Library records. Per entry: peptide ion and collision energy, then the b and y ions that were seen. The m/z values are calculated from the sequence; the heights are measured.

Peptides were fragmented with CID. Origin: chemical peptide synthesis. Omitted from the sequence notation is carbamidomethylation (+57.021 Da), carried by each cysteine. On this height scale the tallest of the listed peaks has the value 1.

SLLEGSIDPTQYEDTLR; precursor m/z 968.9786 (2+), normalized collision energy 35
314.207 | 0.020 "b3"
389.251 | 0.030 "y3"
443.250 | 0.040 "b4"
500.271 | 0.030 "b5"
504.278 | 0.070 "y4"
561.775 | 0.020 "y9++"
587.304 | 0.050 "b6"
633.320 | 0.090 "y5"
700.388 | 0.080 "b7"
747.857 | 0.030 "y13++"
796.384 | 0.220 "y6"
812.378 | 0.140 "y14++"
815.415 | 0.290 "b8"
868.921 | 0.200 "y15++"
924.442 | 0.050 "y7"
925.463 | 0.020 "y16++"
1013.515 | 0.020 "b10"
1025.490 | 0.040 "y8"
1122.543 | 0.850 "y9"
1141.573 | 0.070 "b11"
1237.570 | 1.000 "y10"
1304.637 | 0.040 "b12"
1350.654 | 0.180 "y11"
1433.679 | 0.040 "b13"
1437.686 | 0.080 "y12"
1494.707 | 0.170 "y13"
1548.706 | 0.020 "b14"
1623.750 | 0.030 "y14"
1762.838 | 0.020 "b16"

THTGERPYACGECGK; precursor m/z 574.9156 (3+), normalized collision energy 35
239.114 | 0.190 "b2"
340.162 | 0.020 "b3"
364.165 | 0.040 "y3"
550.229 | 0.010 "y5"
599.261 | 0.020 "y10++"
663.782 | 0.010 "y11++"
680.291 | 0.020 "b12++"
692.293 | 0.450 "y12++"
710.260 | 0.010 "y6"
742.816 | 1.000 "y13++"
781.297 | 0.010 "y7"
788.817 | 0.040 "b14++"
1041.413 | 0.010 "y9"

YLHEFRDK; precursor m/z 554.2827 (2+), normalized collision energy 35
277.155 | 0.020 "b2"
414.214 | 0.150 "b3"
416.209 | 1.000 "y6++"
418.241 | 0.020 "y3"
472.751 | 0.130 "y7++"
481.230 | 0.140 "b7++"
543.256 | 0.080 "b4"
565.309 | 0.150 "y4"
690.325 | 0.020 "b5"
694.352 | 0.180 "y5"
831.411 | 0.160 "y6"
846.426 | 0.020 "b6"
961.453 | 0.060 "b7"

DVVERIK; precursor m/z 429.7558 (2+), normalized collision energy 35
147.113 | 0.050 "y1"
215.103 | 0.330 "b2"
260.197 | 0.020 "y2"
314.171 | 0.070 "b3"
322.708 | 0.590 "y5++"
372.242 | 0.450 "y6++"
416.298 | 0.190 "y3"
443.214 | 0.010 "b4"
545.341 | 0.500 "y4"
599.315 | 0.060 "b5"
644.409 | 1.000 "y5"
712.399 | 0.140 "b6"

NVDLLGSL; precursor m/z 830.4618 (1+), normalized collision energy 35
329.146 | 0.070 "b3"
389.239 | 0.020 "y4"
442.230 | 0.250 "b4"
502.324 | 0.060 "y5"
555.314 | 0.540 "b5"
612.335 | 0.310 "b6"
617.350 | 0.080 "y6"
699.367 | 1.000 "b7"
716.419 | 0.040 "y7"

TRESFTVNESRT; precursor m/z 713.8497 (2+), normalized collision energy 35
258.156 | 0.020 "b2"
363.199 | 0.220 "y3"
387.199 | 0.030 "b3"
474.231 | 0.020 "b4"
492.241 | 0.020 "y4"
532.754 | 0.020 "b9++"
576.270 | 0.010 "b10++"
606.284 | 0.060 "y5"
621.299 | 0.040 "b5"
654.321 | 0.180 "b11++"
663.326 | 1.000 "y11++"
705.353 | 0.170 "y6"
722.347 | 0.010 "b6"
806.400 | 0.080 "y7"
821.415 | 0.060 "b7"
935.458 | 0.050 "b8"
953.469 | 0.040 "y8"
1040.501 | 0.090 "y9"
1064.501 | 0.370 "b9"
1151.533 | 0.040 "b10"
1169.543 | 0.110 "y10"

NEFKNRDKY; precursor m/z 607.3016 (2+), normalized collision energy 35
244.093 | 0.103 "b2"
310.176 | 0.184 "y2"
391.161 | 0.138 "b3"
395.204 | 0.161 "b6++"
412.225 | 0.011 "y6++"
425.203 | 0.023 "y3"
452.717 | 0.103 "b7++"
485.759 | 0.552 "y7++"
516.765 | 1.000 "b8++"
519.256 | 0.011 "b4"
550.280 | 0.069 "y8++"
581.304 | 0.092 "y4"
633.299 | 0.023 "b5"
695.347 | 0.230 "y5"
789.400 | 0.115 "b6"
823.442 | 0.172 "y6"
904.427 | 0.333 "b7"
970.510 | 0.161 "y7"

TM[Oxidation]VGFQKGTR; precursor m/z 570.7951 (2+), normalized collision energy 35
175.119 | 0.070 "y1"
249.090 | 0.370 "b2"
276.167 | 0.080 "y2"
295.174 | 0.020 "y5++"
333.188 | 0.310 "y3"
348.159 | 0.130 "b3"
368.709 | 0.010 "y6++"
397.219 | 0.110 "y7++"
405.180 | 0.060 "b4"
433.215 | 0.020 "b8++"
446.754 | 0.650 "y8++"
461.283 | 0.200 "y4"
483.739 | 0.020 "b9++"
520.271 | 0.220 "y9++"
552.249 | 0.370 "b5"
589.342 | 0.210 "y5"
680.307 | 0.090 "b6"
736.410 | 0.240 "y6"
793.432 | 1.000 "y7"
808.402 | 0.080 "b7"
865.424 | 0.060 "b8"
892.500 | 1.000 "y8"
966.471 | 0.070 "b9"